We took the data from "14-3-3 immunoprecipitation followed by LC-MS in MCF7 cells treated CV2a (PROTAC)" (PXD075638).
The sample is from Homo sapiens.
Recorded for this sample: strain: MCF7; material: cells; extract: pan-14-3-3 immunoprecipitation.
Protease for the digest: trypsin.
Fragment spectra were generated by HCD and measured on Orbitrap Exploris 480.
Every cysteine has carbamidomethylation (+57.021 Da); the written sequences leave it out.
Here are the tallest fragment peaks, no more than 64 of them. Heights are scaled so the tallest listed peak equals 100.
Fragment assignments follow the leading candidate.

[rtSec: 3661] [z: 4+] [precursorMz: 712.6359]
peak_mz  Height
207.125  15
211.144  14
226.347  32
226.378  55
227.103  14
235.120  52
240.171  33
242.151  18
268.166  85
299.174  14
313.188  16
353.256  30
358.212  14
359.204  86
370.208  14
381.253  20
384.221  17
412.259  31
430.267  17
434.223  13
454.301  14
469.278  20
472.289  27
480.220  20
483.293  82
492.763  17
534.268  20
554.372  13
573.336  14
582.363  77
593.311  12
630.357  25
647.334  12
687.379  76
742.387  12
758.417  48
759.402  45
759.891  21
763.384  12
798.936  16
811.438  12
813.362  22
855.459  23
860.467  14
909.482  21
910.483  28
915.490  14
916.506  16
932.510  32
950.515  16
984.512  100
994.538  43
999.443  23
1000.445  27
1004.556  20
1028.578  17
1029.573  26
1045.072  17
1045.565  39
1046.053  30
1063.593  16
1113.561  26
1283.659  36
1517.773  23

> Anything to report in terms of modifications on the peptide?
Negative.

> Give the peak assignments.
- y(3) +PSR, 359.20
- y(4) +L, 472.29
- y(5) +T, 573.34
- y(6) +G, 630.36
- y(7) +G, 687.38
- y(8) +A, 758.42
- y(10) +PE, 984.51
- y(10)²⁺, 492.76
- y(11) +E, 1113.56
- y(13) +GL, 1283.66
- y(15) +PH, 1517.77
- y(17)³⁺ +FL, 593.31
- y(19)²⁺ +PL, 994.54
- b(3) +GPI, 268.17
- b(4) +L, 381.25
- b(9), 860.47
- b(18)²⁺, 932.51
- b(20)²⁺ +PE, 1045.57
- a(3), 240.17
- a(4), 353.26
- internal PH-CO, 207.13
- internal PI, 211.14
- internal EP, 227.10
- internal PH, 235.12
- internal PLF, 358.21
- internal PHGLE, 534.27

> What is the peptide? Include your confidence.
1) GPILGSPHTPLFLPHGLEPEAGGTLPSR | 99%

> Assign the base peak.
m/z 984.512 represents y(10), namely the last 10 residues (PEAGGTLPSR), charge 1+.